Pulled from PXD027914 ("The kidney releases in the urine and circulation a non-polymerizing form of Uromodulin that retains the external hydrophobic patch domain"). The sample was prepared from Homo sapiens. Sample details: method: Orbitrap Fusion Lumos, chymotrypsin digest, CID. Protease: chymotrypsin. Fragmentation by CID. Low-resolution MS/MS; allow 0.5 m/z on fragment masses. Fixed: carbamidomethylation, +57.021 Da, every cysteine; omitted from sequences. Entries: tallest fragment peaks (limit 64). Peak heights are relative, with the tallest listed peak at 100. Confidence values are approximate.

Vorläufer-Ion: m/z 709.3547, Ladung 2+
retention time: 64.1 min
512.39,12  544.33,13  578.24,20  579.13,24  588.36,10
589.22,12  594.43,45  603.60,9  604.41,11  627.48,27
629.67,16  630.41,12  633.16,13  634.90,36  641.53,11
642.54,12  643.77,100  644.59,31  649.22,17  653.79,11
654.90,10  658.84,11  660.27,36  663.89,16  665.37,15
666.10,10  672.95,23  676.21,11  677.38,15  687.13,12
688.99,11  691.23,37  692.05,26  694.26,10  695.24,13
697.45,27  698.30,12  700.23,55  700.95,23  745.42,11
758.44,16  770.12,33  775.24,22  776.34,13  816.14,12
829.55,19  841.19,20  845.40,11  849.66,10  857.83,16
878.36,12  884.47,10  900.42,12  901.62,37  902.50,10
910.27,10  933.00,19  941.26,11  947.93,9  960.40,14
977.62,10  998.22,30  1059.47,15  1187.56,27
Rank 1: CLEDAADGKVQVL [high, 99%]
Modifications: only the fixed ones
Mass error: +2.1 ppm
Share of listed intensity explained: 31%
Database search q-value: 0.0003
Protein's organism: Homo sapiens
Cleavage: one end was not made by the enzyme
What each peak is: {"643.77": "y6 or b12++", "700.23": "parent-H2O++", "594.43": "b11++", "660.27": "b6", "1187.56": "b11", "775.24": "b7", "829.55": "y8", "758.44": "y7", "1059.47": "b10", "960.40": "b9", "776.34": "b7 M+1", "900.42": "y9", "589.22": "b5"}